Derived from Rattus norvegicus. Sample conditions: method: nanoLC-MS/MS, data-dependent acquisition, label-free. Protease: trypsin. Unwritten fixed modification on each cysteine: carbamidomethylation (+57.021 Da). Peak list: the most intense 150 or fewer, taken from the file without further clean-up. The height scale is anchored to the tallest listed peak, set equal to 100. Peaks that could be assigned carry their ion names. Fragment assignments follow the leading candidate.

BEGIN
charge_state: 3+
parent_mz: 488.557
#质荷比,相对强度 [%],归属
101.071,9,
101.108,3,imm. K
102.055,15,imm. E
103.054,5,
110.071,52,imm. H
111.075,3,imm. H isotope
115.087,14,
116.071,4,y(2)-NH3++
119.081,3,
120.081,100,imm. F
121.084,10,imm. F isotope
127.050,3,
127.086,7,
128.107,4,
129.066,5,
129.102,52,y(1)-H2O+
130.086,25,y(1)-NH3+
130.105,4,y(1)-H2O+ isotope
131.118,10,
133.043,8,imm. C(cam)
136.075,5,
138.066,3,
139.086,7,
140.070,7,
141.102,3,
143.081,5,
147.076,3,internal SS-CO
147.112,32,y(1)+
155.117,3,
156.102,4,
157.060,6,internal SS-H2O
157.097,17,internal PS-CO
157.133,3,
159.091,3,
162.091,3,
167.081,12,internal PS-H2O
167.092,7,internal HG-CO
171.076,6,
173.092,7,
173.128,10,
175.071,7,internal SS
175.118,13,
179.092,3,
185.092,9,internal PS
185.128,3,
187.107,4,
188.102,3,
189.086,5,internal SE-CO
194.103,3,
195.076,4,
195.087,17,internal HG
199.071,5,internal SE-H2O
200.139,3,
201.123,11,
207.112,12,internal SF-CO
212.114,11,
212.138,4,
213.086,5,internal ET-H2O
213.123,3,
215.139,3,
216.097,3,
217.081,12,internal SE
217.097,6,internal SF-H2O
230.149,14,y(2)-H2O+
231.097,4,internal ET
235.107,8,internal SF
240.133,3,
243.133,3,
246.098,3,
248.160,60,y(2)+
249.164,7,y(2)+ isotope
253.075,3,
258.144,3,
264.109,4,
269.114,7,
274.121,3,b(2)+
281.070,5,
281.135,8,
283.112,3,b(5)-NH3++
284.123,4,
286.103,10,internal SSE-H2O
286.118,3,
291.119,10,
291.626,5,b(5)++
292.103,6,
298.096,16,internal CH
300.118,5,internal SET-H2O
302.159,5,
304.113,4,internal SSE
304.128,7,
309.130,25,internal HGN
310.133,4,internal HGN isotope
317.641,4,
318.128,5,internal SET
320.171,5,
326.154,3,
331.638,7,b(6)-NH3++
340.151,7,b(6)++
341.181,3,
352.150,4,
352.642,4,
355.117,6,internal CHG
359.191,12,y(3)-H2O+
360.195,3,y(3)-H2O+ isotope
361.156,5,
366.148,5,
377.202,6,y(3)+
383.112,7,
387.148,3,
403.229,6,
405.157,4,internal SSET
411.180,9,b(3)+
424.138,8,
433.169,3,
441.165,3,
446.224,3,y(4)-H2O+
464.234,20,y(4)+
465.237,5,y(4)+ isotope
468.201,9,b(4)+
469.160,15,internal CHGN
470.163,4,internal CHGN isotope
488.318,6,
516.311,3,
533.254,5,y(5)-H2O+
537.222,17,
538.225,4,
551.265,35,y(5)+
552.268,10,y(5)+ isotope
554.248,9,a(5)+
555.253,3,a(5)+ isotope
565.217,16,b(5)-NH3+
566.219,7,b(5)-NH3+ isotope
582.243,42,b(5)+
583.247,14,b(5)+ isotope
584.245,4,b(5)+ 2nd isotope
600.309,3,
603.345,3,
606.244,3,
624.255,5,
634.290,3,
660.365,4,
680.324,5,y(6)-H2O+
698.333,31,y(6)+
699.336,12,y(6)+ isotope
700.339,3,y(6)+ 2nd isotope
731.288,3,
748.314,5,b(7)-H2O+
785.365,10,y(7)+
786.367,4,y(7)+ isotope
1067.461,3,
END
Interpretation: LCHGNPSFSSETK
Probability: 0.99
Molecular formula: C61H94N18O22S
Calculated mass: 1462.6511 Da